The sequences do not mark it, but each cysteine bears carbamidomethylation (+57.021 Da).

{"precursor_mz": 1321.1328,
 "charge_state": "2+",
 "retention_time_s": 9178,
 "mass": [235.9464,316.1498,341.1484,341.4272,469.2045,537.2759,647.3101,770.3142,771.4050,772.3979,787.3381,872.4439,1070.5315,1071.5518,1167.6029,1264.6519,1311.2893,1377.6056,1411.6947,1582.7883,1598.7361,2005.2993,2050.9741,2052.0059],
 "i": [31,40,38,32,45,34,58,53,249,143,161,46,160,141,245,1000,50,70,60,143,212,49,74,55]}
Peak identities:
  771.4050 y7
  872.4439 y8
  1070.5315 y10
  1167.6029 y11
  1264.6519 y12
  1411.6947 y13
  1582.7883 y15
  2050.9741 y19
  316.1498 b3
  1377.6056 b12
  469.2045 int QPNE
ID: TVDFQPNEQGNFPPPTTPEELGAR
ID confidence: highly likely, 90%
Modifications: none
Molecular formula: C116H173N31O40
Monoisotopic mass: 2640.2456 Da
Mass error: +2.1 ppm
Intensity explained: 67%
Bonds covered: 9 of 23
Protein: Splicing factor 3A subunit 1 (SF3A1, Q15459)
Protein's organism: Homo sapiens
Order not fixed by the main ion series: T1-D3, F4-Q5, P6-Q9, G10-N11, P15-T16, P18-R24

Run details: Sample origin: Homo sapiens. Experimental condition: strain: K562; treatment: none (nuclear proteome); extract: nuclear extract, FASP digest; method: label-free, UPS2 spike-in. Fragmentation method: HCD.